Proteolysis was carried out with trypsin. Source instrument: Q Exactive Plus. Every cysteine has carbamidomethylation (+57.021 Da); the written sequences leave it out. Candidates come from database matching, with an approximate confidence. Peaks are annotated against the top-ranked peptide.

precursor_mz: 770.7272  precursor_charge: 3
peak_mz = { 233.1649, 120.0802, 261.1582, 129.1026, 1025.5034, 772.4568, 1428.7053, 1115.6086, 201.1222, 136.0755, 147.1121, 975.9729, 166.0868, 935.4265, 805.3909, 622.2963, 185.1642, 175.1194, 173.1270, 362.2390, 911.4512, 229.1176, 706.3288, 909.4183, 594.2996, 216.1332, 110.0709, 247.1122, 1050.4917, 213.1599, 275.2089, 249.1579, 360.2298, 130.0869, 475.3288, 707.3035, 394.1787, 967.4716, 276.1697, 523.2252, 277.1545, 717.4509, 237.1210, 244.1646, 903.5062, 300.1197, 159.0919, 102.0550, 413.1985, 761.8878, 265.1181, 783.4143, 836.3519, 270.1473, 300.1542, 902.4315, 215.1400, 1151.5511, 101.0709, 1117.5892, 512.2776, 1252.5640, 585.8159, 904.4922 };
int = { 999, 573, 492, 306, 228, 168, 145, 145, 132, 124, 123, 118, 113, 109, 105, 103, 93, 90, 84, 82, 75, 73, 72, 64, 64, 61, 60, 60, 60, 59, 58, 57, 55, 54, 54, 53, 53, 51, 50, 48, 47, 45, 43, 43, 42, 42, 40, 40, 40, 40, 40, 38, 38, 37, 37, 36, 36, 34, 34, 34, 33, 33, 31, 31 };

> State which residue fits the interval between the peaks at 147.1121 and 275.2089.
Taking the difference yields 128.0968, in agreement with lysine (K), residue mass 128.0950.

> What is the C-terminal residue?
The residue is lysine (K).

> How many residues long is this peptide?
21 residues in total.

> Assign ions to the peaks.
y(1) = 147.1121; y(2) = 275.2089; y(3) = 362.2390; y(4) = 475.3288; y(6) = 717.4509; y(8) = 903.5062; y(10) = 1115.6086; y(13) = 1428.7053; y(17)++ = 911.4512; y(18)++ = 975.9729; y(19)++ = 1025.5034; b(2) = 261.1582; b(3) = 360.2298; y(1)-H2O = 129.1026; y(1)-NH3 = 130.0869; y(17)-H2O++ = 902.4315; y(18)-NH3++ = 967.4716; b(17)-H2O++ = 909.4183; a(2) = 233.1649; LS-CO internal = 173.1270; IV-CO internal = 185.1642; LS internal = 201.1222; IV internal = 213.1599; SK internal = 216.1332; VE internal = 229.1176; VEA internal = 300.1542; E immonium = 102.0550; H immonium = 110.0709; F immonium = 120.0802

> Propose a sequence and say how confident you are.
FIVEAANHPTDPDADEILSKK
Confidence: near certain, 99%

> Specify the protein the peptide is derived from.
Glutamate dehydrogenase 2 (GDH2, Q38946), residues 306 to 326 (not unique: other genes encoding it, 2).